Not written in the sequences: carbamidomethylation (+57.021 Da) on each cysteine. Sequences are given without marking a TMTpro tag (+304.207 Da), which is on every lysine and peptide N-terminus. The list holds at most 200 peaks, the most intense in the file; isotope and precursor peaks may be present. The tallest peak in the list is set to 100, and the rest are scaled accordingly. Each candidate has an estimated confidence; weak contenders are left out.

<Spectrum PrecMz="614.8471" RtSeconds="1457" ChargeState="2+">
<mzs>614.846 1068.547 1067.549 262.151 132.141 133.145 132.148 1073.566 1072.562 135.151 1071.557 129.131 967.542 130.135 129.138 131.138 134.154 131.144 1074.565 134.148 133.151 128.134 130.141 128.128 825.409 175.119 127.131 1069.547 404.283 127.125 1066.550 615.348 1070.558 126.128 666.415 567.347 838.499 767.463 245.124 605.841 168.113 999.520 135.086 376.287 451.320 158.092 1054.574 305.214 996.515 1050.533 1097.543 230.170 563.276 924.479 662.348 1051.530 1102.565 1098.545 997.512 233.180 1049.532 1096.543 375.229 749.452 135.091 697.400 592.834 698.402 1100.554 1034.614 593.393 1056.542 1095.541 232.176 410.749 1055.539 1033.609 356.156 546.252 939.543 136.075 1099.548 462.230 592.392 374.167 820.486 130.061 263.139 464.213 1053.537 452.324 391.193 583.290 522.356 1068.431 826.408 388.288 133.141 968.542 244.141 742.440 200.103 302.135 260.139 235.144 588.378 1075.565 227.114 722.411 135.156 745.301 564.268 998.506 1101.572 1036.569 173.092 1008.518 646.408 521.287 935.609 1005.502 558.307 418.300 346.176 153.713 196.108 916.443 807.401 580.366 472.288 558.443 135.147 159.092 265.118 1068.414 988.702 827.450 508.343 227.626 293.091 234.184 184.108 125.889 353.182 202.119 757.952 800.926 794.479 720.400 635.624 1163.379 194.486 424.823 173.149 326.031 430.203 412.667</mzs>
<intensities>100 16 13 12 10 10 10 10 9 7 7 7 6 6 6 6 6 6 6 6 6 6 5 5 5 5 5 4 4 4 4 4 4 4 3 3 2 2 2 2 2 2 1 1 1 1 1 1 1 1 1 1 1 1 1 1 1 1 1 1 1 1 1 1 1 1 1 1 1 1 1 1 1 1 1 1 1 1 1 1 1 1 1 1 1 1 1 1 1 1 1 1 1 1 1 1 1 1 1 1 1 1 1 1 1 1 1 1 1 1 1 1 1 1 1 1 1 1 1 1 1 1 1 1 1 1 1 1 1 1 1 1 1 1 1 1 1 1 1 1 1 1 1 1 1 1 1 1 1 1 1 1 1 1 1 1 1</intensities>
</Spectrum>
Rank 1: VYVTAESR
Assignment confidence: almost certain, 99%
Other contenders: none found
Elemental formula: C48[13C]7H90N12[15N]2O17
Theoretical neutral mass: 1227.6784 Da
Mass error: +1.0 ppm
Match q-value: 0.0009
Neutral mass: 1227.680 Da
Stretches of unproven order: none
Peak labels: 175.119 y1, 262.151 y2, 391.193 y3, 462.230 y4, 563.276 y5, 662.348 y6, 825.409 y7, 404.283 b1, 567.347 b2, 666.415 b3, 767.463 b4, 838.499 b5, 967.542 b6, 1054.574 b7, 158.092 y1-NH3, 244.141 y2-H2O, 245.124 y2-NH3, 374.167 y3-NH3, 546.252 y5-NH3, 807.401 y7-H2O, 749.452 b4-H2O, 820.486 b5-H2O, 1036.569 b7-H2O, 376.287 a1, 939.543 a6, 605.841 precursor-H2O^2+, 614.846 precursor^2+, 302.135 TAE internal, 136.075 Y immonium, 305.214 tag ion, 126.128 tag reporter, 127.125 tag reporter, 127.131 tag reporter, 128.128 tag reporter, 128.134 tag reporter, 129.131 tag reporter, 129.138 tag reporter, 130.135 tag reporter, 130.141 tag reporter, 131.138 tag reporter, 131.144 tag reporter, 132.141 tag reporter, 132.148 tag reporter, 133.141 tag reporter, 133.145 tag reporter, 133.151 tag reporter, 134.148 tag reporter, 134.154 tag reporter, 135.147 tag reporter, 135.151 tag reporter, 135.156 tag reporter, 615.348 precursor^2+ isotope, 826.408 y7 isotope, 968.542 b6 isotope

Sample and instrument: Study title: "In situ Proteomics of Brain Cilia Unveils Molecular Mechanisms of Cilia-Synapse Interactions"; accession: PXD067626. The sample was prepared from Mus musculus. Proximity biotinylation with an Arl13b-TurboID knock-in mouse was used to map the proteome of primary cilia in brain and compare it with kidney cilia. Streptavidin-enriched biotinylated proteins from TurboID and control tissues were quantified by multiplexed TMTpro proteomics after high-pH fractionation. Conditions of this sample: extract: streptavidin-enriched biotinylated proteins; fraction: fraction 4. The digest was prepared with trypsin. How were the ions fragmented? By HCD.